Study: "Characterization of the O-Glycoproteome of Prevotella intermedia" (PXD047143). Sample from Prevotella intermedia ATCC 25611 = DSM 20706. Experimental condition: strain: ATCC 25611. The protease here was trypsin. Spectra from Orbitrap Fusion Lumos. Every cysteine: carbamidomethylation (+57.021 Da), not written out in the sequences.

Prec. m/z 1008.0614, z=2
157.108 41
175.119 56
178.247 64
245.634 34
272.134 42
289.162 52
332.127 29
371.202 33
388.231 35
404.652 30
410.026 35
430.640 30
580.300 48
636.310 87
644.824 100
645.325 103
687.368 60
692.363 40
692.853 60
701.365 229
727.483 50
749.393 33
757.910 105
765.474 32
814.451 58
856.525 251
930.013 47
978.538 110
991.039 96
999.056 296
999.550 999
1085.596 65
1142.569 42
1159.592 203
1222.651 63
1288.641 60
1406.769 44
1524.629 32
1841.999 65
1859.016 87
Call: RPAGNIAIHNDELILVGGR
Match probability: 0.99
Next best: none
Elemental formula: C87H147N29O26
Error: +0.5 ppm
Bonds covered: 11 of 18
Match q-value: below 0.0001
Precursor neutral mass: 2014.108 Da
Order not shown by the fragments: P2-I6, A7-I8, N10-D11
Peak labels:
- p-NH3++, 999.550
- p-H2O++, 999.056
- y8, 856.525
- b13++, 701.365
- b11, 1159.592
- b14++, 757.910
- b12++ M+1, 645.325
- b12++, 644.824
- b12-NH3++, 636.310
- y18, 1859.016
- y18-NH3, 1841.999
- y10, 1085.596
- y11, 1222.651
- b12, 1288.641
- b13-NH3++, 692.853
- b15++, 814.451
- y1, 175.119
- y3, 289.162
- y7, 727.483
- b11++, 580.300
- y18++, 930.013
- y13, 1406.769
- y3-NH3, 272.134
- b11-NH3, 1142.569
- y1-H2O, 157.108
- b13-H2O++, 692.363
- y4, 388.231
- y4-NH3, 371.202
- b14-NH3++, 749.393